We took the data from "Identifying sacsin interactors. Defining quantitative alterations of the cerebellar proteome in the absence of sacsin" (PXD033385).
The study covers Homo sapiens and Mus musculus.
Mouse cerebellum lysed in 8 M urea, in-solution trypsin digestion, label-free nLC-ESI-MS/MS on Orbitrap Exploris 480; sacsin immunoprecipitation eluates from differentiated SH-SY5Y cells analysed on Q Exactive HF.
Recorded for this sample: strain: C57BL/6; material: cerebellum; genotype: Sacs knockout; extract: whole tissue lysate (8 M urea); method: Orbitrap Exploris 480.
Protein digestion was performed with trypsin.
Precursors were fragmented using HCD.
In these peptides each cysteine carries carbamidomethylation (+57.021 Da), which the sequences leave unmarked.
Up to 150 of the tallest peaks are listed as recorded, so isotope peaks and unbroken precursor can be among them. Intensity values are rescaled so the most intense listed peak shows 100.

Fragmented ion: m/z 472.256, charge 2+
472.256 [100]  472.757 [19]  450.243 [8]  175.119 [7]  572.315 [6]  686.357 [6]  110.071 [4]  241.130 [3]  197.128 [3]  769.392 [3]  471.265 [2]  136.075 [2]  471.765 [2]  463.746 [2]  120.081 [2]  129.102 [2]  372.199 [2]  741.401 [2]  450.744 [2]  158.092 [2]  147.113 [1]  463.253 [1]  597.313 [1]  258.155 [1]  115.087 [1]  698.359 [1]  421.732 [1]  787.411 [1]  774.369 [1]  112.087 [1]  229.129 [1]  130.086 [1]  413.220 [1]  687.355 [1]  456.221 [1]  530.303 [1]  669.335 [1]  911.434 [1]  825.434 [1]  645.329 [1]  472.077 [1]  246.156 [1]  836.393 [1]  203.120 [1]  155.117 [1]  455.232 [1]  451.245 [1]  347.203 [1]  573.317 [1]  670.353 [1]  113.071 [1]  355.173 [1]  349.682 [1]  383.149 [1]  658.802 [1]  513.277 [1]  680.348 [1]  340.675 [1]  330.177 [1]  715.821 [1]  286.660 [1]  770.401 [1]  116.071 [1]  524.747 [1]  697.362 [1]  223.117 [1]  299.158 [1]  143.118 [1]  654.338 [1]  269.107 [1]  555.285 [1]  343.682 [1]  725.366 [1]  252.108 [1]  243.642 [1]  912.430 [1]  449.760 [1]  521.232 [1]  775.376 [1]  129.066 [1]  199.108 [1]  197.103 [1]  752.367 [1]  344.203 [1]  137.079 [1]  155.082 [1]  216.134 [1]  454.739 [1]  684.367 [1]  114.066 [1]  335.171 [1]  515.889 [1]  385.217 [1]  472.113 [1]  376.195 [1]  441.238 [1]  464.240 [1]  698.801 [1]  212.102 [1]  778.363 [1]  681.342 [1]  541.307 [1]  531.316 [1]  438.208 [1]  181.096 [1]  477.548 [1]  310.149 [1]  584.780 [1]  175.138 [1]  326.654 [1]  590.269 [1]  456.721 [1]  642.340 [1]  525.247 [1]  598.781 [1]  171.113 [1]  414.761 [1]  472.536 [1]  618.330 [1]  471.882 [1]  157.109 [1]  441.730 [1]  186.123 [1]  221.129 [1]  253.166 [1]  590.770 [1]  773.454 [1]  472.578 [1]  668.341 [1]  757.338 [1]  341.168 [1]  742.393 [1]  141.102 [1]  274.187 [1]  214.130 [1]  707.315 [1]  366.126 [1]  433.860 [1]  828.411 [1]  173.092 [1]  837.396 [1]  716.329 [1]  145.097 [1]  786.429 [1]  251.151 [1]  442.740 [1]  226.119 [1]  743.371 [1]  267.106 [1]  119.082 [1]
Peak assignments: y_1 +R (175.119), y_2 +A (246.156), y_3 +T (347.203), y_5 +PQ (572.315), y_5^2 (286.660), y_6 +N (686.357), y_6^2 (343.682), y_7^2 +R (421.732), b_2 +TR (258.155), b_3 +N (372.199), b_5 +PQ (597.313), b_5^2 (299.158), b_6 +T (698.359), b_6^2 (349.682), b_7 +A (769.392), y_1-18 (157.109), y_1-17 (158.092), y_2-17 (229.129), y_3-17 (330.177), y_5-17 (555.285), y_6-18 (668.341), y_6-17 (669.335), y_6-17^2 (335.171), y_7-17 (825.434), y_7-17^2 (413.220), b_2-17 (241.130), b_3-17 (355.173), b_6-18 (680.348), b_6-18^2 (340.675), b_6-17^2 (341.168), b_7-17 (752.367), b_7-18^2 (376.195), a_3 (344.203), a_7 (741.401), precursor-18^2 (463.253), precursor-17^2 (463.746), precursor^2 (472.256), internal TA-28 (145.097), internal TA-18 (155.082), internal TA (173.092), internal NP (212.102), internal PQ (226.119), imm. R-17 (112.087), precursor^2 13C (472.757), y_5 13C (573.317), y_6 13C (687.355), b_7 13C (770.401)
Shortlist:
#1 TRNPQTAR, 98%
PTMs: none
Chemical formula: C37H66N16O13
Monoisotopic mass: 942.4995 Da
Matched intensity: 72%
Measured neutral mass: 942.497 Da
Specificity: one end was not made by the enzyme
Residues whose order the peaks leave open: P4-Q5